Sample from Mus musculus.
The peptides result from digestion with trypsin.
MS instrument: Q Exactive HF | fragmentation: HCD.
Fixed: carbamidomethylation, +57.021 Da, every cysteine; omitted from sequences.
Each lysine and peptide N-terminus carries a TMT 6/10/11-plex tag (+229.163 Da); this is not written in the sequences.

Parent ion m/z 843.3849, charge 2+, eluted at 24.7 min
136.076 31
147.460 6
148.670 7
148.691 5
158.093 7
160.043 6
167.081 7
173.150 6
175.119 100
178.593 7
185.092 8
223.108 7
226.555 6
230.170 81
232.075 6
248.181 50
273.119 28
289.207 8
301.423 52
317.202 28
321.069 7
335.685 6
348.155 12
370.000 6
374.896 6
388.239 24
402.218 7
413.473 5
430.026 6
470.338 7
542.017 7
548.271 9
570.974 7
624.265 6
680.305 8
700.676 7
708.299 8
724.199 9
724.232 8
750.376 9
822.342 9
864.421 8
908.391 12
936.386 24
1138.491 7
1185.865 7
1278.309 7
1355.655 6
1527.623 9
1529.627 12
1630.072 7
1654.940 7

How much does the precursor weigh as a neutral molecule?
The value is 1684.755 Da, the product of (m/z − 1.00728) and 2.

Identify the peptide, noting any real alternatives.
  SACCNNPSYIDR 99%

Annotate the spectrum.
175.119 -> y1+; 230.170 -> intact tag; 136.076 -> imm. Y; 273.119 -> y2-NH3+; 317.202 -> b1+; 388.239 -> b2+; 936.386 -> b6+; 908.391 -> a6+; 348.155 -> int PSY; 750.376 -> y6+; 822.342 -> b5+; 548.271 -> b3+; 289.207 -> a1+; 708.299 -> b4+; 185.092 -> int PS; 680.305 -> a4+; 864.421 -> y7+; 1138.491 -> y9+; 158.093 -> y1-NH3+; 167.081 -> int PS-H2O; 321.069 -> int CC; 232.075 -> int AC

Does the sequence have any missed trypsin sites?
Zero.

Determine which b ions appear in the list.
b1, b2, b3, b4, b5 and b6.